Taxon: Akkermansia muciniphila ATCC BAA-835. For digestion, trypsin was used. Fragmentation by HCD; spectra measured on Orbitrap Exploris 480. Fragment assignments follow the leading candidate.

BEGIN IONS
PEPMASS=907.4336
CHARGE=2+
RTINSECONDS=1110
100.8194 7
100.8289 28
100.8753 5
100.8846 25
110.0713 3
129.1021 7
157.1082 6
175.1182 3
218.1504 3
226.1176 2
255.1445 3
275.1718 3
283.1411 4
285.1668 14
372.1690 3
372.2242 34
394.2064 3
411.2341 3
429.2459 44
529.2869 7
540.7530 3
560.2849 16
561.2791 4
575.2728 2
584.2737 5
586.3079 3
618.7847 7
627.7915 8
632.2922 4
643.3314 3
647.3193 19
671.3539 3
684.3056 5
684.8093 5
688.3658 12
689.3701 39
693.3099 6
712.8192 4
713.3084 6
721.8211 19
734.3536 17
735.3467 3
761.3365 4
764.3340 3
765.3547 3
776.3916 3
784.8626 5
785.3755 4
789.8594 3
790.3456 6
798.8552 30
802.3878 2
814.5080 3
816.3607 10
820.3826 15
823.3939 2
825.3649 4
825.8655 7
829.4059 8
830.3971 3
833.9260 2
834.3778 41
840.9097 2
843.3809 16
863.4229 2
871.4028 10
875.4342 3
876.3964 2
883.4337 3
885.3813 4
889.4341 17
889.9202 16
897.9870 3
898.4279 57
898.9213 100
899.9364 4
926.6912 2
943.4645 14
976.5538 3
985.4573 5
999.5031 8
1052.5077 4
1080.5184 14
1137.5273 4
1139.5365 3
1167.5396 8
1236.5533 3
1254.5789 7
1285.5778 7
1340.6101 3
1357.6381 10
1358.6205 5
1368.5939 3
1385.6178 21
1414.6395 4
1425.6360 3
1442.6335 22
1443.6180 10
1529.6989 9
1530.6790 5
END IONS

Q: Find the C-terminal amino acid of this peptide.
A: Lysine, K.

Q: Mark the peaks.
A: imm(H) = 110.07, y1-H2O = 129.10, y2 = 218.15, QP internal = 226.12, y3 = 275.17, GPGA internal = 283.14, b2 = 285.17, y4 = 372.22, y5 = 429.25, b4 = 529.29, b9++ = 540.75, y6 = 560.28, b10-H2O++ = 575.27, b10++ = 584.27, b5 = 586.31, b11-H2O++ = 618.78, b11++ = 627.79, b6 = 643.33, y7 = 647.32, b12-H2O++ = 684.31, b12-NH3++ = 684.81, b12++ = 693.31, b13-H2O++ = 712.82, b13-NH3++ = 713.31, b13++ = 721.82, y8 = 734.35, b14-H2O++ = 761.34, y15++ = 765.35, b15-H2O++ = 789.86, b15-NH3++ = 790.35, b15++ = 798.86, y16-H2O++ = 820.38, b16-H2O++ = 825.36, b16-NH3++ = 825.87, b7 = 829.41, b16++ = 834.38, y9 = 871.40, precursor-H2O++ = 898.43, precursor-NH3++ = 898.92, b8 = 943.46, y10 = 985.46, b9 = 1080.52, b10 = 1167.54, b11-H2O = 1236.55, b11 = 1254.58, y13 = 1285.58, b12-NH3 = 1368.59, b12 = 1385.62, y14-H2O = 1414.64, b13 = 1442.63, y15 = 1529.70

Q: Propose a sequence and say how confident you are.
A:
1. RQPFGGWNHSSMGPGAK [high]

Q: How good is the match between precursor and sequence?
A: Error +2.7 ppm vs. calculated m/z 907.4312.

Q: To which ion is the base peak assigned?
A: The identity of the m/z 898.9213 peak is precursor-NH3++: the whole peptide after loss of ammonia.

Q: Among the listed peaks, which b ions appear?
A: b2, b4, b5, b6, b7, b8, b9, b10, b11, b12, b13, b15 and b16.

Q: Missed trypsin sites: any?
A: Total missed: 1 (after R1).